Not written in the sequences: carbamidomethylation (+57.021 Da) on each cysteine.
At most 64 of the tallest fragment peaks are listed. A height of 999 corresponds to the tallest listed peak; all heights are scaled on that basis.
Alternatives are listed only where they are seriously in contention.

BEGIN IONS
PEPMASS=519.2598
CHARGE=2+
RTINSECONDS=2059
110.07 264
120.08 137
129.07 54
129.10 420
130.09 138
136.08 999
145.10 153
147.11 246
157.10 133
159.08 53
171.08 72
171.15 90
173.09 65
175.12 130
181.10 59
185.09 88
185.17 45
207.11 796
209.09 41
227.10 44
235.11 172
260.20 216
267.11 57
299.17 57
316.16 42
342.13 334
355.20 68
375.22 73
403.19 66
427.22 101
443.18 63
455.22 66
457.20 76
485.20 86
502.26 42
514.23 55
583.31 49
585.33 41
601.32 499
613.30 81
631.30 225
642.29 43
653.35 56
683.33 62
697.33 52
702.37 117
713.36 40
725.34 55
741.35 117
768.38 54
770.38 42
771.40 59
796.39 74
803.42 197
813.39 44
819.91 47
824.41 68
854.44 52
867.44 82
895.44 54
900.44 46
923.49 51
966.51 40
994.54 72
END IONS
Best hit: AYTTPEDIK (0.99)
PTMs: none; Formula: C46H72N10O17; Calculated monoisotopic mass: 1036.5077 Da; Error: -2.5 ppm; Share of listed intensity explained: 56%; Bond coverage: 6 of 8; Observed mass: 1036.505 Da; Residues whose order the peaks leave open: A1-Y2, P5-E6
Peak assignments: 147.11 = y1, 260.20 = y2, 375.22 = y3, 601.32 = y5, 702.37 = y6, 803.42 = y7, 235.11 = b2, 129.10 = y1-18, 130.09 = y1-17, 583.31 = y5-18, 207.11 = a2, 209.09 = int(PE-18), 227.10 = int(PE), 342.13 = int(PED), 443.18 = int(TPED), 455.22 = int(PEDI), 136.08 = imm(Y)

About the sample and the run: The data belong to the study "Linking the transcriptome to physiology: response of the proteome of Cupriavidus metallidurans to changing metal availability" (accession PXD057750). Source species: Cupriavidus metallidurans CH34. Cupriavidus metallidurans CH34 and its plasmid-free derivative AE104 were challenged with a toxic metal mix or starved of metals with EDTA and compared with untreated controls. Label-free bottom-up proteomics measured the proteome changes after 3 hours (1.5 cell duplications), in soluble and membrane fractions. Peptides were generated by digestion with trypsin. Peptides were fragmented with HCD and the spectra were recorded on Orbitrap Exploris 480.